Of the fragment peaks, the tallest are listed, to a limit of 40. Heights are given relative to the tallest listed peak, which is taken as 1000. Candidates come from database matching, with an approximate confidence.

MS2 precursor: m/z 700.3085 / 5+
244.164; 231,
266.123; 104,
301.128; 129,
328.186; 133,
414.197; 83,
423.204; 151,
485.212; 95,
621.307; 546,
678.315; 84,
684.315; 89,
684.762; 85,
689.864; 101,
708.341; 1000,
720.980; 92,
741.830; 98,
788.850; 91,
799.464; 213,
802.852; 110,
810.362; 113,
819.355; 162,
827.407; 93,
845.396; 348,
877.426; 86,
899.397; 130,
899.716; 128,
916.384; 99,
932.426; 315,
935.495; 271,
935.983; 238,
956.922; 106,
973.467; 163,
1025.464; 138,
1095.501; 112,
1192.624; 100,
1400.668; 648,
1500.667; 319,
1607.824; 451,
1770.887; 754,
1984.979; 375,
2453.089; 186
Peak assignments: [(621.307, "y6"), (708.341, "y7 +S"), (845.396, "y8 +H"), (423.204, "y8++"), (932.426, "y9 +S"), (1095.501, "y10 +Y"), (1500.667, "y14"), (819.355, "y15++ +H"), (956.922, "y17++ +FQ"), (1025.464, "y18++ +H"), (899.397, "y24+++"), (916.384, "b9"), (414.197, "y8-H2O++"), (741.830, "y14-H2O++"), (810.362, "y15-H2O++"), (266.123, "internal HQ"), (301.128, "internal YH")]
Possible sequences:
1) GSQTYHQGGQFEQHFQHGGYQYSHSGFGQGR 0.90
Modified residues: none
Elemental formula: C153H205N49O48
Monoisotopic mass: 3496.5107 Da
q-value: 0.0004
Protein match: Protein FAM98A (Fam98a, Q5FWT1)
Protein positions: 481-511
Stretches of unproven order: G1-Q7, Q10-Q13, F15-Q16, G18-Q21, G26-R31

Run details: Taxon: Rattus norvegicus. Sample conditions: material: bone marrow mesenchymal stem cells (lysate); pull-down: anti-IPO7 antibody; extract: immunoprecipitate. The proteins had been digested by trypsin. Acquired on Q Exactive. Fragments with a clear isotope pattern were recalculated as singly charged ions.